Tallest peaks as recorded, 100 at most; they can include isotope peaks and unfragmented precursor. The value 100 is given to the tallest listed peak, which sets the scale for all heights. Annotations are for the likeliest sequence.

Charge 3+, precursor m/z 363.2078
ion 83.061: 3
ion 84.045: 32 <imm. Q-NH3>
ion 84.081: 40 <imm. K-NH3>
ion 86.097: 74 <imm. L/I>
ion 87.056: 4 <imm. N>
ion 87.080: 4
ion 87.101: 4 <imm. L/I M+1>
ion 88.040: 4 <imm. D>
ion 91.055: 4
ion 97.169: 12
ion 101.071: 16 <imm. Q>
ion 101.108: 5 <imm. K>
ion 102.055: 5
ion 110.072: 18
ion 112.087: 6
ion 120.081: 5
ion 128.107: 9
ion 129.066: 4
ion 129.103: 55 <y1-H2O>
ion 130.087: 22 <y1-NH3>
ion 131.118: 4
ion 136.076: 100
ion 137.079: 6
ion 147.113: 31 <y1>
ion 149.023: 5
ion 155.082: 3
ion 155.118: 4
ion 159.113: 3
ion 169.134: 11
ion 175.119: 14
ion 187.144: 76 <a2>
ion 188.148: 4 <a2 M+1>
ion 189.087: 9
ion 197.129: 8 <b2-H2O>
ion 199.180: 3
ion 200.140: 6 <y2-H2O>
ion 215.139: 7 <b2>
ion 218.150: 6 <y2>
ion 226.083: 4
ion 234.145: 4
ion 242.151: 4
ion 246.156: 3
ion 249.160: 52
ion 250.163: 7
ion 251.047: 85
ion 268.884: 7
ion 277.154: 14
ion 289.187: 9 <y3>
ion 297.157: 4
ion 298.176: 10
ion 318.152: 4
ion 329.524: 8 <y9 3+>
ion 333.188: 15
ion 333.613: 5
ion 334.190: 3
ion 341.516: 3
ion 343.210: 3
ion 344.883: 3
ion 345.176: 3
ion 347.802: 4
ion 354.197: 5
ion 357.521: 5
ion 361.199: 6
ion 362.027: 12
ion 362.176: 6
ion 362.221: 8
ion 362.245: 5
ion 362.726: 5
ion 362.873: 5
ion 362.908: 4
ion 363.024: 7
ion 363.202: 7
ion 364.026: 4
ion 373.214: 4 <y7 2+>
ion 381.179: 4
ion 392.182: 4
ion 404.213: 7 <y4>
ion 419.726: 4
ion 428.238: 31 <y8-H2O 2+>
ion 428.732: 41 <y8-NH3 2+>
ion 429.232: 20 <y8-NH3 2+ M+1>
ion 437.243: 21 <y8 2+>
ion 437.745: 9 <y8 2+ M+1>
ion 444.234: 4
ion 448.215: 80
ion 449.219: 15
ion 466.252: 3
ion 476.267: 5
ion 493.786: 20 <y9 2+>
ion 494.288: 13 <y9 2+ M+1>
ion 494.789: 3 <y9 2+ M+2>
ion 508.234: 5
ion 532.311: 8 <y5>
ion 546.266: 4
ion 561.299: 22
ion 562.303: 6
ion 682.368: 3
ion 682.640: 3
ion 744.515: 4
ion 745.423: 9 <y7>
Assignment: TLQNVKDAAK
Assignment confidence: 99%
PTMs: none | Chemical formula: C46H82N14O16 | Mass error: -1.6 ppm | Matched intensity: 45% | Cleavages seen: 8 of 9 | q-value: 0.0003 | Precursor neutral mass: 1086.602 Da | Order taken from the database: N4-V5

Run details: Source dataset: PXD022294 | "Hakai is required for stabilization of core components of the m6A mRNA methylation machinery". Organism: Drosophila melanogaster. Sample details: strain: S2R+; material: cells; genotype: control knockdown (lacZ dsRNA). The proteins had been digested by trypsin. The spectra come from Q Exactive Plus, and fragmentation was by HCD.